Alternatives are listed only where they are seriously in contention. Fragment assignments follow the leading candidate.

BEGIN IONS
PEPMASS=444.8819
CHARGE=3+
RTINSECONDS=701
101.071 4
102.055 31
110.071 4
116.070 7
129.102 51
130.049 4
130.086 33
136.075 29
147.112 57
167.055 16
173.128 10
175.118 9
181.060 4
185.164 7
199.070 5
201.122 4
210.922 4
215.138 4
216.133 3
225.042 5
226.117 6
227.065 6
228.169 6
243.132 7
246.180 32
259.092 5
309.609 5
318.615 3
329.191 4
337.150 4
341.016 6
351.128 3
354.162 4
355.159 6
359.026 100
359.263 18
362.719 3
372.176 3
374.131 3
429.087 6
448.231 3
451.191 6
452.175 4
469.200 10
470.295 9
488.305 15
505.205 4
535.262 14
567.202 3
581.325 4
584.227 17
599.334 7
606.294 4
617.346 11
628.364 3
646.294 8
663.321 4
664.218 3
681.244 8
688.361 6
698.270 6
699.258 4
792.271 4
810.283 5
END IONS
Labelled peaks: 147.112 y1, 129.102 y1-H2O, 130.086 y1-NH3, 246.180 y2, 102.055 a1, 359.263 y3, 584.227 b5-H2O, 488.305 y4, 617.346 y5, 469.200 b4-H2O, 470.295 y4-H2O, 599.334 y5-H2O, 698.270 b6-H2O, 355.159 b3-H2O, 227.065 b2-H2O, 228.169 y2-H2O, 354.162 int. EEL-H2O, 699.258 b6-NH3, 372.176 int. EEL
Suggested sequence: EDKNDNEELVK [very strong]
Modified residues: none
Elemental formula: C54H89N15O24
Calculated mass: 1331.6205 Da
Precursor mass error: +2.5 ppm
Explained intensity: 48%
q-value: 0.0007
From protein: Vesicle-associated membrane protein-associated protein B-like (LOC116292475, A0A6P8HL52)
Residues whose order the peaks leave open: E1-N6

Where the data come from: Organism(s): Actinia fragacea. Sample conditions: extract: SDT buffer protein extract, trypsin digest. Digestion enzyme: trypsin. Measured on Q Exactive HF.